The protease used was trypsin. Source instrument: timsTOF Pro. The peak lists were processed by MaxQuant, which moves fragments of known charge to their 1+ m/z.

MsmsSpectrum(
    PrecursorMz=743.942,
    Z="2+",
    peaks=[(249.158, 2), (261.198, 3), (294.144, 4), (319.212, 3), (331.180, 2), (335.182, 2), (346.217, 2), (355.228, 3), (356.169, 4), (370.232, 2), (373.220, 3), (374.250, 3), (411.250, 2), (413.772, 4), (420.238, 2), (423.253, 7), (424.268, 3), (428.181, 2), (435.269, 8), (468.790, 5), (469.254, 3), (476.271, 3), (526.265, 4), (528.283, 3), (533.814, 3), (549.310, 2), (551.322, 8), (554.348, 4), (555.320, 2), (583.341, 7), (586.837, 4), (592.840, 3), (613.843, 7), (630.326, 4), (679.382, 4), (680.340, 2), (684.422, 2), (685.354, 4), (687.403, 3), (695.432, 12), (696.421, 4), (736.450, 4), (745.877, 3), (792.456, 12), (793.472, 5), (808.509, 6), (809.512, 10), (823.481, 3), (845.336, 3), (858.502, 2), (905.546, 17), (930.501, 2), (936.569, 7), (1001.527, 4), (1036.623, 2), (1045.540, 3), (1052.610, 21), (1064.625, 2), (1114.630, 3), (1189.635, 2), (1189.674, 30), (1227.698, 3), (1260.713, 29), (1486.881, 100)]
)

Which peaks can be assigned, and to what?
- y3, 423.253
- b4, 435.269
- b8^2, 468.790
- int(IAHF), 469.254
- y4, 551.322
- y9-NH3^2, 586.837
- y5, 679.382
- y11^2, 687.403
- b6, 695.432
- y6, 792.456
- b7, 808.509
- y7, 905.546
- b8, 936.569
- y8, 1052.610
- b9, 1064.625
- y9, 1189.674
- b10, 1227.698
- y10, 1260.713
- prec, 1486.881

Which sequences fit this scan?
IIAHFLIQQYLK
Probability: 99%

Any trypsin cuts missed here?
The peptide contains none.